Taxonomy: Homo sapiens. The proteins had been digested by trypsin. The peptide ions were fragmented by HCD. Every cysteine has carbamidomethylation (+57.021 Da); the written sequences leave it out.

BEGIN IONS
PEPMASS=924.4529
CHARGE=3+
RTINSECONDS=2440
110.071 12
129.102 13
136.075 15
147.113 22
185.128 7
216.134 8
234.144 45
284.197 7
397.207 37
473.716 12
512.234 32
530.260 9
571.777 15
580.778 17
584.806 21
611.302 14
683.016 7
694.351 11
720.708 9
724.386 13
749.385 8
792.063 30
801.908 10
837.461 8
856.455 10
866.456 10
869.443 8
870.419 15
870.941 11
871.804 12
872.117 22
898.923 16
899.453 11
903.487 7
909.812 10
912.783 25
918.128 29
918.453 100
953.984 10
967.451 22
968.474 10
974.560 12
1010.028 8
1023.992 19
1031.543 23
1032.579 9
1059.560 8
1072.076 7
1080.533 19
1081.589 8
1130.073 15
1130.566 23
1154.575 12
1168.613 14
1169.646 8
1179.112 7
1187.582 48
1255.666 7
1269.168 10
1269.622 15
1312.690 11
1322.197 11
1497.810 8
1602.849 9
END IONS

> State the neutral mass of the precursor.
Computed: 2770.337 Da. Method: (m/z − 1.00728) × 3.

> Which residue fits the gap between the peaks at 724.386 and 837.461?
Peak-to-peak difference 113.075; matches leucine or isoleucine (L/I), residue mass 113.084.

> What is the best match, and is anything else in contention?
1) (carb)-DRFNHFSLTLNTNHGHILVDYSK [near certain]

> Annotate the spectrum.
110.07 (immonium H), 129.10 (y1-H2O), 136.08 (immonium Y), 147.11 (y1), 216.13 (y2-H2O), 234.14 (y2), 397.21 (y3), 512.23 (y4), 584.81 (y10++), 611.30 (y5), 724.39 (y6), 749.39 (y13++), 837.46 (y7), 856.46 (y15++), 918.45 (p-H2O+++), 1031.54 (y9), 1130.57 (b19++), 1168.61 (y10), 1269.62 (b21++)

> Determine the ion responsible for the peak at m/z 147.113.
m/z 147.113 corresponds to y1, i.e. the last residue (K), charge 1+.

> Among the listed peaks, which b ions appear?
b19 and b21.

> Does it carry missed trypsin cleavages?
1, on the C-terminal side of R2.

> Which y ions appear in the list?
y1, y2, y3, y4, y5, y6, y7, y9, y10, y13 and y15.